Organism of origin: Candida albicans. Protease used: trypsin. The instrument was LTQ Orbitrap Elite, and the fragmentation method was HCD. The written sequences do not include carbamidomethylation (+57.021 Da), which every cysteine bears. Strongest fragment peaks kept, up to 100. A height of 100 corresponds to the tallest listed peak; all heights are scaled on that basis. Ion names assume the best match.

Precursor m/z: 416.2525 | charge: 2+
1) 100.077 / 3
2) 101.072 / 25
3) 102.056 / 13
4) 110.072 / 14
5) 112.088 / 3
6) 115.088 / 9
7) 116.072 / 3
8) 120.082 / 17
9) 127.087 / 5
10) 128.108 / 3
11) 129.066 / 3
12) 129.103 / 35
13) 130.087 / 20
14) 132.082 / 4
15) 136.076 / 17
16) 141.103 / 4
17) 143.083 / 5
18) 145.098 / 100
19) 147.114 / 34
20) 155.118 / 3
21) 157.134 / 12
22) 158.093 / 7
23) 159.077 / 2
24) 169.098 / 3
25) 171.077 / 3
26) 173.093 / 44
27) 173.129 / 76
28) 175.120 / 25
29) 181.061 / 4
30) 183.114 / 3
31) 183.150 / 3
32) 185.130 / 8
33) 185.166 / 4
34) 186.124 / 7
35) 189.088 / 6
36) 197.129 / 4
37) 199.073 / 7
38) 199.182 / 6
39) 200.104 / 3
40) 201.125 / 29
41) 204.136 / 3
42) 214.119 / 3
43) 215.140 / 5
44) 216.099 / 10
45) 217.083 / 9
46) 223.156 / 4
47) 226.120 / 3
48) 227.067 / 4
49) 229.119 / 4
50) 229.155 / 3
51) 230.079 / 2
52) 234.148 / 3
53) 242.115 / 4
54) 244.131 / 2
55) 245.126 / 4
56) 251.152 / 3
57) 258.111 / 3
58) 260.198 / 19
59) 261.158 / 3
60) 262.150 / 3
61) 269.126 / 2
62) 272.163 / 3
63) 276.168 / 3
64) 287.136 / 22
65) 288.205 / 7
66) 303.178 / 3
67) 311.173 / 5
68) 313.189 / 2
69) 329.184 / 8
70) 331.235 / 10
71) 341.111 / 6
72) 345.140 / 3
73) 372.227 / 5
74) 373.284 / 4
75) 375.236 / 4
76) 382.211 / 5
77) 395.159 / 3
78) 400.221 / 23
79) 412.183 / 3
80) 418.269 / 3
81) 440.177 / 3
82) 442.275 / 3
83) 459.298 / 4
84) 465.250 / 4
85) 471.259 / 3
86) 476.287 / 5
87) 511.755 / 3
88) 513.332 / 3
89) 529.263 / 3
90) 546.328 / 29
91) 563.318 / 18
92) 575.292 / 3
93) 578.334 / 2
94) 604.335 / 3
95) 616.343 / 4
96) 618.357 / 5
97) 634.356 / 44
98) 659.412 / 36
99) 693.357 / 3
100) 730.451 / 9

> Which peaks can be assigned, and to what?
147.114	y1 +K
260.198	y2 +I
331.235	y3 +A
459.298	y4 +Q
546.328	y5 +S
659.412	y6 +L
730.451	y7 +A
173.093	b2 +TA
129.103	y1-H2O
130.087	y1-NH3
145.098	a2
269.126	int(SQA-H2O)
272.163	int(ALS)
287.136	int(SQA)
311.173	int(LSQ-H2O)
313.189	int(QAI)
329.184	int(LSQ)
400.221	int(ALSQ)
101.072	imm Q

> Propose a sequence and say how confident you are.
TALSQAIK, very high

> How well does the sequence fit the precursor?
theoretical_mz=416.2504; error=+5.1 ppm.

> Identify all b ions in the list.
b2.